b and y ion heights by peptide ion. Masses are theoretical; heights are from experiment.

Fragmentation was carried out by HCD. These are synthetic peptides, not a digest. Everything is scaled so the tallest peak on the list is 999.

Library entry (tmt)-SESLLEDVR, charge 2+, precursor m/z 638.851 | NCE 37
1003.515,350 = b7
960.500,10 = y8
888.488,70 = b6
831.457,30 = y7
759.445,100 = b5
646.361,190 = b4
631.341,10 = y5
533.277,120 = b3
446.245,80 = b2
389.214,40 = y3
317.202,40 = b1
274.187,999 = y2
175.119,190 = y1

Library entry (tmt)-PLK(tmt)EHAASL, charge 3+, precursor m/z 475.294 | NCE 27
646.890,222 = b8++
603.374,592 = b7++
567.855,666 = b6++
532.337,999 = b5++
498.267,37 = y5
463.807,740 = b4++
399.286,74 = b3++
361.208,37 = y4
290.171,55 = y3
219.134,425 = y2
132.102,130 = y1
110.071,167 = immonium H

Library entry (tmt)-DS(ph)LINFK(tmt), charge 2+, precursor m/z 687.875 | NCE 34
1030.554,70 = y6
999.475,30 = b6
863.555,420 = y5
852.407,80 = b5
750.471,370 = y4
738.364,150 = b4
637.387,899 = y3
625.280,30 = b3
523.344,440 = y2
512.195,220 = b2
376.276,629 = y1
345.197,999 = b1

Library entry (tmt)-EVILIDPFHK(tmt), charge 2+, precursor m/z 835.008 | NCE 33
1310.803,40 = y9
1293.740,20 = b9
1211.735,70 = y8
1156.682,30 = b8
1098.651,90 = y7
985.567,90 = y6
912.560,669 = b6
872.483,170 = y5
797.533,170 = b5
757.456,999 = y4
684.449,280 = b4
660.403,30 = y3
655.905,20 = y9++
606.371,10 = y8++
571.365,280 = b3
549.829,10 = y7++
513.335,150 = y2
458.281,240 = b2
376.276,210 = y1
359.213,190 = b1

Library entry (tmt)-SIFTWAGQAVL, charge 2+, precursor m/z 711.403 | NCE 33
1191.636,295 = b9
1120.599,295 = b8
992.520,333 = y9
935.519,666 = b6
864.482,884 = b5
678.402,999 = b4
577.355,307 = b3
430.286,141 = b2
317.202,77 = b1
231.170,218 = y2
132.102,77 = y1